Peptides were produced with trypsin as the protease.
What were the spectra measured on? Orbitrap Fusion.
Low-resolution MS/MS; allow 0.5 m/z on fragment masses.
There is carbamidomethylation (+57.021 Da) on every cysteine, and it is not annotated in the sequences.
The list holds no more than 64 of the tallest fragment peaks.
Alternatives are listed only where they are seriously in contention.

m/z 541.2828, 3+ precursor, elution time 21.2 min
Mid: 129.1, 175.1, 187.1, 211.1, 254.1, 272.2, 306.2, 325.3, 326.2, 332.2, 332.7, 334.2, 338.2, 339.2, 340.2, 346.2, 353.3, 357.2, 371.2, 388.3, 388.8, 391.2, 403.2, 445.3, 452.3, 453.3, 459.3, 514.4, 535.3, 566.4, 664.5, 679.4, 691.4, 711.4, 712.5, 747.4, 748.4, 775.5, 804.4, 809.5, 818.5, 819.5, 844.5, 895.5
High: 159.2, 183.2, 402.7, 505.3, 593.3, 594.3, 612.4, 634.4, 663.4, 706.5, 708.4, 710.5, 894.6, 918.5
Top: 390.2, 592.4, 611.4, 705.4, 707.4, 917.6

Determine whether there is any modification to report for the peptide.
No modification to report.

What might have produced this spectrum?
IGNDHGIPIISDGGTR
Confidence in the match: 0.99

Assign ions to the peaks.
175.1 (y(1)), 390.2 (y(4)), 505.3 (y(5)), 592.4 (y(6)), 705.4 (y(7)), 353.3 (y(7)++), 818.5 (y(8)), 707.4 (b(7)), 804.4 (b(8)), 402.7 (b(8)++), 917.6 (b(9)), 459.3 (b(9)++), 679.4 (a(7)), 391.2 (y(4) iso1), 593.3 (y(6) iso1), 706.5 (y(7) iso1), 708.4 (b(7) iso1), 918.5 (b(9) iso1)